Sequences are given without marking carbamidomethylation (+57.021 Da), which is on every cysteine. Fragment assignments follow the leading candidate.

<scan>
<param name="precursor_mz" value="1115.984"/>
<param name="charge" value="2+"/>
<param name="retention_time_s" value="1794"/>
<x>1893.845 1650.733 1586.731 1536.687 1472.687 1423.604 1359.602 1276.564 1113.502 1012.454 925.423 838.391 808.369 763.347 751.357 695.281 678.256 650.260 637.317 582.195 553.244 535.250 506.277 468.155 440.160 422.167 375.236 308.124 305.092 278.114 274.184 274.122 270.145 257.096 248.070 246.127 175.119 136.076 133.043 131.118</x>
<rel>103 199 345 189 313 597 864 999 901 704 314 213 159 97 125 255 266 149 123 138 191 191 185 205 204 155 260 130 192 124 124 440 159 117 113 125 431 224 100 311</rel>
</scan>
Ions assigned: y1 +R (175.119), y2 +V (274.184), y3 +T (375.236), y4 +M (506.277), y5 +M (637.317), y6 +N (751.357), y7 +S (838.391), y8 +S (925.423), y9 +S (1012.454), y10 +T (1113.502), y11 +Y (1276.564), y12 +M[+15.9949] (1423.604), y13 +I (1536.687), y14 +N (1650.733), b2 +IC (274.122), b6 (695.281), b7 +I (808.369), y12-CH4SO (1359.602), y13-CH4SO (1472.687), y14-CH4SO (1586.731), y17-CH4SO (1893.845), b6-NH3 (678.256), a2 (246.127), int(CS) (248.070), int(YN) (278.114), int(CSG) (305.092), int(SGY) (308.124), int(SGYN) (422.167), int(CSGY) (468.155), imm(C(cam)) (133.043), imm(Y) (136.076)
Hits:
  ICSGYNIM[+15.9949]YTSSSNMMTVR [99%]
PTMs: oxidation on M8 | Theoretical neutral mass: 2229.9527 Da | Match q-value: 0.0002 | Residues the ladder does not order: I1-C2, S3-Y5

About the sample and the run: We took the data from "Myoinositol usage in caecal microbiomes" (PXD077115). Material from Gallus gallus was analysed. Sample details: material: enrichment culture cell pellet from caecal digesta; treatment: 13C-labelled myo-inositol, 1 mM; dose: 1 mM; time: 8 hour incubation; medium: anaerobic minimal medium, 39 °C. Digestion: trypsin. The mass spectrometer used was Q Exactive HF, with HCD as the fragmentation method.